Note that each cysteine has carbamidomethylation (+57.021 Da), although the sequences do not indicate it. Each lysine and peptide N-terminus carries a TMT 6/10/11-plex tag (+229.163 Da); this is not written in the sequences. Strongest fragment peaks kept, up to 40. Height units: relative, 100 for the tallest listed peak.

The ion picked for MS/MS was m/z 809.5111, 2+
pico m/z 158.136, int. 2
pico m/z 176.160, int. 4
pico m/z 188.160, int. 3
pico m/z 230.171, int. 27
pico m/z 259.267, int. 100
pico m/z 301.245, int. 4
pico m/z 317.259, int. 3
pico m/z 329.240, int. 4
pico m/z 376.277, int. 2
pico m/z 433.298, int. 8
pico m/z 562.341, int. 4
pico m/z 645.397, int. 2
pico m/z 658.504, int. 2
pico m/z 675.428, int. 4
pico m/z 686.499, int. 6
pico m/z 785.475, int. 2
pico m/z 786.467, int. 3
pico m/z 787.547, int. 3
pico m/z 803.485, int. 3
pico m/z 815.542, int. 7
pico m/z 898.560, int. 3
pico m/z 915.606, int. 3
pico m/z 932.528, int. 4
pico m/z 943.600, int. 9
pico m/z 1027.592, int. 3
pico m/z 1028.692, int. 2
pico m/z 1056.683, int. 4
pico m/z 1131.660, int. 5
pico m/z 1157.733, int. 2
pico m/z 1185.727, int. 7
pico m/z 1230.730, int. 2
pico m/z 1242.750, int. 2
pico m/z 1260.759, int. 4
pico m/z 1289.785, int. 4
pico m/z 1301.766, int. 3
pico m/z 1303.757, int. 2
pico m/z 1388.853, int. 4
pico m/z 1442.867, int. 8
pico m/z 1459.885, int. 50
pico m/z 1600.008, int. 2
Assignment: VKEQLEGK - 0.99
PTMs: only the fixed ones
Elemental formula: C64[13C]12H131N14[15N]3O20
Calculated monoisotopic mass: 1617.0070 Da
Precursor error: +0.4 ppm
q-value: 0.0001
Measured neutral mass: 1617.008 Da
Order not shown by the fragments: none
Ions assigned: 376.277 [y1] | 433.298 [y2] | 562.341 [y3] | 675.428 [y4] | 803.485 [y5] | 932.528 [y6] | 1289.785 [y7] | 645.397 [y7^2+] | 329.240 [b1] | 686.499 [b2] | 815.542 [b3] | 943.600 [b4] | 1056.683 [b5] | 1185.727 [b6] | 1242.750 [b7] | 785.475 [y5-18] | 301.245 [a1] | 658.504 [a2] | 787.547 [a3] | 915.606 [a4] | 1028.692 [a5] | 1157.733 [a6] | 230.171 [whole tag]

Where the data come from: Species sampled: Bacillus subtilis PY79. Sample details: strain: PY79; material: mature spores; extract: high pH reversed-phase peptide fraction; fraction: 4. The digesting enzyme was trypsin. The instrument in this experiment was Orbitrap Fusion.